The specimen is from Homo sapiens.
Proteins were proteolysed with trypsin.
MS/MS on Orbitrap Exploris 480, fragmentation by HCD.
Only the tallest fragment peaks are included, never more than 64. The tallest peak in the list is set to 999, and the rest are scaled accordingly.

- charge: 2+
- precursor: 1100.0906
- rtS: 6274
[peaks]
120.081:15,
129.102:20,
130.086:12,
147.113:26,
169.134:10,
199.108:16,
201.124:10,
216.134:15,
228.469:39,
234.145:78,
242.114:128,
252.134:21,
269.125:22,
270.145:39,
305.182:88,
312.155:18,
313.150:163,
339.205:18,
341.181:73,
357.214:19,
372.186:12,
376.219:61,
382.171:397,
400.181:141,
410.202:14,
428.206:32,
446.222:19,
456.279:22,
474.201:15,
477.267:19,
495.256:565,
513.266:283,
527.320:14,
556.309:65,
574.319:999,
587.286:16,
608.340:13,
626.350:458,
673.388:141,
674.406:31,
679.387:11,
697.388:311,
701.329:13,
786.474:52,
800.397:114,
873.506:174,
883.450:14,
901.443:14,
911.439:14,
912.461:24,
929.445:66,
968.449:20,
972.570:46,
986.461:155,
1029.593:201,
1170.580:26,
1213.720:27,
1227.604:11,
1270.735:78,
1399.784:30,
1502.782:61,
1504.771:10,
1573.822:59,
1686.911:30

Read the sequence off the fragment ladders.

Taking the precursor at m/z 1100.0906 with its charge of 2+, we get a neutral mass of 2198.167 Da.

y-ion ladder, read starting at the C-terminus, from H2O plus a proton (19.018):
y1 147.113: +128.095 = K
y2 234.145: +87.032 = S
y3 305.182: +71.037 = A
y4 376.219: +71.037 = A
y5 477.267: +101.048 = T
y6 574.319: +97.052 = P
y7 673.388: +99.069 = V
y8 786.474: +113.086 = L/I
y9 873.506: +87.032 = S
y10 972.570: +99.064 = V
y11 1029.593: +57.023 = G
y13 1213.720: +184.127 = maybe A + L/I; order not shown
y14 1270.735: +57.015 = G
y15 1399.784: +129.049 = E
y16 1502.782: +102.998 = C
y17 1573.822: +71.040 = A
y18 1686.911: +113.089 = L/I
The gap from the last y ion to the whole peptide (MH+) is 512.26, which corresponds to a gap of unknown composition

From the N-terminus, the b series, with one proton (1.007) as its origin:
b? 242.114: +241.107 = a gap of unknown composition
b? 313.150: +71.036 = A
b? 400.181: +87.031 = S
b? 513.266: +113.085 = L/I
b? 626.350: +113.084 = L/I
b? 697.388: +71.038 = A
b? 800.397: +103.009 = C
b? 929.445: +129.048 = E
b? 986.461: +57.016 = G
b? 1170.580: +184.119 = maybe A + L/I; order not shown
b? 1227.604: +57.024 = G

Putting the steps together: [gap 241.107]ASLLACEG[gap 184.119]GVSLVPTAASK. This is not a full sequence. L = Leu or Ile.

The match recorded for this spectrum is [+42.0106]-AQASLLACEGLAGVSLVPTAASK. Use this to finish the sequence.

The gap of 241.107 is [+42.0106]-AQ, calculated 241.106.
The gap of 184.119 is LA, calculated 184.121.
Calculated mass 2198.162 Da; observed 2198.167 Da.

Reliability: 0.99
Interpreted peaks: 129.102 (y1-H2O+) | 130.086 (y1-NH3+) | 147.113 (y1+) | 199.108 (internal PT) | 201.124 (internal SL) | 216.134 (y2-H2O+) | 234.145 (y2+) | 242.114 (b2+) | 252.134 (internal PTA-H2O) | 270.145 (internal PTA) | 305.182 (y3+) | 313.150 (b3+) | 341.181 (internal PTAA) | 357.214 (internal GVSL) | 372.186 (a4+) | 376.219 (y4+) | 382.171 (b4-H2O+) | 400.181 (b4+) | 477.267 (y5+) | 495.256 (b5-H2O+) | 513.266 (b5+) | 556.309 (y6-H2O+) | 574.319 (y6+) | 608.340 (b6-H2O+) | 626.350 (b6+) | 673.388 (y7+) | 697.388 (b7+) | 786.474 (y8+) | 800.397 (b8+) | 873.506 (y9+) | 901.443 (a9+) | 929.445 (b9+) | 968.449 (b10-H2O+) | 972.570 (y10+) | 986.461 (b10+) | 1029.593 (y11+) | 1170.580 (b12+) | 1213.720 (y13+) | 1227.604 (b13+) | 1270.735 (y14+) | 1399.784 (y15+) | 1502.782 (y16+) | 1573.822 (y17+) | 1686.911 (y18+)